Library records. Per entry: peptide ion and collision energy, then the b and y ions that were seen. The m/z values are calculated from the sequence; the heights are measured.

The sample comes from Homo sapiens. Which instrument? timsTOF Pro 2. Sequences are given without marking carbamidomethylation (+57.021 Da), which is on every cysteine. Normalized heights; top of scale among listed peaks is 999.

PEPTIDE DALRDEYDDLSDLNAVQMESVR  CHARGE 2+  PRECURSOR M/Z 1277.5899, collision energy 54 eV
456.257 631 b4
490.262 672 y4
571.283 391 b5
700.326 567 b6
863.389 391 b7
919.467 713 y8
978.416 999 b8
1093.443 409 b9
1146.594 321 y10
1461.737 257 y13
1576.764 427 y14

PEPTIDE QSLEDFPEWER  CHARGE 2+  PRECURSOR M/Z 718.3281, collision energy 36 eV
458.225 642 b4
490.241 603 y3
619.283 396 y4
716.336 999 y5
863.405 571 y6
978.432 551 y7
1107.474 435 y8
1220.558 396 y9

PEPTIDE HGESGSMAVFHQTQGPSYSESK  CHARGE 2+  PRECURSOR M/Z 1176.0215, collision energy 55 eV
450.219 657 y4
613.283 533 y5
686.256 999 b7
757.293 219 b8
797.368 628 y7
854.389 552 y8
856.362 989 b9
982.448 580 y9
1003.430 599 b10
1140.489 457 b11
1211.554 657 y11